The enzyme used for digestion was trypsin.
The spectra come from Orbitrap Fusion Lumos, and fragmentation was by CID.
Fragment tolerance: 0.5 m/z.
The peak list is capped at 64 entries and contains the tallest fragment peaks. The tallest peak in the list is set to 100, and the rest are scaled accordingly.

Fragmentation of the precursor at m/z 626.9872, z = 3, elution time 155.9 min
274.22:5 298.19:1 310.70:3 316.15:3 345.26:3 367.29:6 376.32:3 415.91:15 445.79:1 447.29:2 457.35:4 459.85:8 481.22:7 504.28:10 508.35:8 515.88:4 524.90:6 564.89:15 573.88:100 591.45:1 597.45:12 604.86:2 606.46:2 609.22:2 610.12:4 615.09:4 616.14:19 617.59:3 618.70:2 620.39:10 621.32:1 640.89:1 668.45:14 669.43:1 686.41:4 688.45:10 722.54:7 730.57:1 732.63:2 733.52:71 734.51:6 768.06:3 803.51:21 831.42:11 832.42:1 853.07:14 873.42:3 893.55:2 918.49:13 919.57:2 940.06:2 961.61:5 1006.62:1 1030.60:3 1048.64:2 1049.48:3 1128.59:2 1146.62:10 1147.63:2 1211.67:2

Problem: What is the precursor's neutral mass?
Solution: The value is 1877.940 Da, the product of (m/z − 1.00728) and 3.

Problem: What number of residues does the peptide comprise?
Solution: 13 amino acid residues.

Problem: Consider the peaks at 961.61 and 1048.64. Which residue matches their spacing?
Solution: The gap is 87.03, which matches serine (S), residue mass 87.03.

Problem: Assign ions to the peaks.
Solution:
m/z 573.88: y(9) 2+
m/z 733.52: b(4)
m/z 803.51: b(11) 2+
m/z 415.91: b(5) 2+
m/z 564.89: y(9)-H2O 2+
m/z 853.07: b(12) 2+
m/z 668.45: y(5)
m/z 918.49: y(7)
m/z 597.45: b(8)-H2O 2+
m/z 831.42: y(6)
m/z 620.39: b(3)
m/z 1146.62: y(9)
m/z 508.35: y(4)
m/z 459.85: y(7) 2+
m/z 524.90: b(7) 2+
m/z 734.51: b(4) M+1
m/z 274.22: y(2)
m/z 961.61: b(6)
m/z 457.35: b(2)
m/z 515.88: b(7)-H2O 2+
m/z 686.41: b(9) 2+
m/z 345.26: y(3)
m/z 1030.60: b(7)-H2O
m/z 768.06: b(10) 2+
m/z 1049.48: y(8)
m/z 1048.64: b(7)
m/z 1128.59: y(9)-H2O
m/z 919.57: y(7) M+1
m/z 606.46: b(8) 2+
m/z 1147.63: y(9) M+1
m/z 1211.67: b(8)
m/z 669.43: y(5) M+1
m/z 832.42: y(6) M+1
m/z 621.32: b(3) M+1

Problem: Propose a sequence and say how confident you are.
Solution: {"(tmt)-QVYLPMSYC(cam)YAVR": "99%"}